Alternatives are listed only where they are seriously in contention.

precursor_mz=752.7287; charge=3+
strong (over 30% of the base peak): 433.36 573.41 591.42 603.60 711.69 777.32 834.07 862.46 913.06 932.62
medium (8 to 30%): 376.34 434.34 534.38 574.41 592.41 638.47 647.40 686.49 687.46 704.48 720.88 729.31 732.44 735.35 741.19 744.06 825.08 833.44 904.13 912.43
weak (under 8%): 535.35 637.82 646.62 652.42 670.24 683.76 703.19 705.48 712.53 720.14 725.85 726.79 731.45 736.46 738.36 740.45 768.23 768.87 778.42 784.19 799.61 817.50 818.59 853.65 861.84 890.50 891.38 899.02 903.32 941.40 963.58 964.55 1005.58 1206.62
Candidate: [TMT6plex]-ESAM[Oxidation]NNAGNASFILGTGK[TMT6plex]
How sure: 99%
PTMs: a TMT 6/10/11-plex tag on the N-terminus, oxidation on M4 and a TMT 6/10/11-plex tag on K18 | Calculated mass: 2255.1622 Da | Matched intensity: 51% | Bonds covered: 8 of 17 | From protein: Cell division cycle-associated protein 2 (CDCA2, Q69YH5) | Position in protein: 14-31
Explained peaks: 376.34 is y1 +K[TMT6plex] | 433.36 is y2 +G | 534.38 is y3 +T | 591.42 is y4 +G | 704.48 is y5 +L | 817.50 is y6 +I | 963.58 is b7 | 603.60 is b10^2+ +GNA | 777.32 is b13^2+ +SFI | 833.44 is b14^2+ +L | 912.43 is b16^2+ +GT | 573.41 is y4-18 | 686.49 is y5-18 | 799.61 is y6-18 | 711.69 is b12-18^2+ | 434.34 is y2 isotope | 535.35 is y3 isotope | 592.41 is y4 isotope | 705.48 is y5 isotope

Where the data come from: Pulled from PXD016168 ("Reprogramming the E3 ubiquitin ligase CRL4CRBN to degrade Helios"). The sample was taken from Homo sapiens. Experimental condition: run type: fraction series; strain: Jurkat; material: cells; health: T-cell acute lymphoblastic leukemia cell line; time: 4 hours; tmt channels: vehicle (DMSO) x3, ALV1 1 µM, ALV2 1 µM; fraction: 19. Enzyme used for proteolysis: trypsin. Note that the data were acquired on Orbitrap Fusion Lumos with CID fragmentation. Expect fragment mass errors of up to 0.5 m/z.